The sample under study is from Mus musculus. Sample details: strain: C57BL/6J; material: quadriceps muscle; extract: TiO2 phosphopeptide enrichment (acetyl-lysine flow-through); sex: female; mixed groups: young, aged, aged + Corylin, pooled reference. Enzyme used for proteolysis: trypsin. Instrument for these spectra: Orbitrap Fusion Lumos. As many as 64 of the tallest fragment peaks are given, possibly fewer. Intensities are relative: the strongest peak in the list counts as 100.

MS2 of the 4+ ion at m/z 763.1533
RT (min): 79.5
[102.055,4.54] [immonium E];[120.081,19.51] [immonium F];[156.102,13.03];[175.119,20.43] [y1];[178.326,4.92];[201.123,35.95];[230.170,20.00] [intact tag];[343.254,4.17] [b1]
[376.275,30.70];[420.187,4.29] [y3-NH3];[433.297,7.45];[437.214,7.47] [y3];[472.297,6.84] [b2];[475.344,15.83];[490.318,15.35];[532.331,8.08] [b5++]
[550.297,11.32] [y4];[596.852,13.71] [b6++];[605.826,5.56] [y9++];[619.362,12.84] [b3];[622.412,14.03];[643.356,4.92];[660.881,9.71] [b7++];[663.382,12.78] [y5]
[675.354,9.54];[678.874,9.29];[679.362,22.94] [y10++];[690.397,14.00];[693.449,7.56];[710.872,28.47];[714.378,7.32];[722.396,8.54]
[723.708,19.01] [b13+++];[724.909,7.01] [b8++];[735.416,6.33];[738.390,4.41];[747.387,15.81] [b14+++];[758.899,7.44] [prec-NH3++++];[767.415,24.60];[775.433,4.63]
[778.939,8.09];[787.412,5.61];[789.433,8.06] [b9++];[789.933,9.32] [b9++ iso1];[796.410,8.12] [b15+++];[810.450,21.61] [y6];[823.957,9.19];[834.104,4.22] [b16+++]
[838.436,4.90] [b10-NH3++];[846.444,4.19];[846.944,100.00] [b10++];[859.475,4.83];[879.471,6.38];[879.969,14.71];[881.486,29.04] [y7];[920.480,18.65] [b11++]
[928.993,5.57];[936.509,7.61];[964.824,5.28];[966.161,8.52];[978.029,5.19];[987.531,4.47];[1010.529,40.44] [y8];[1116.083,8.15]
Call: [+229.1629]-IEFSK[+229.1629]EQQEDFK[+72.0211]EAFLLFDR
Match probability: 75%
Other candidates: other, probability 25%
Precursor neutral mass: 3048.584 Da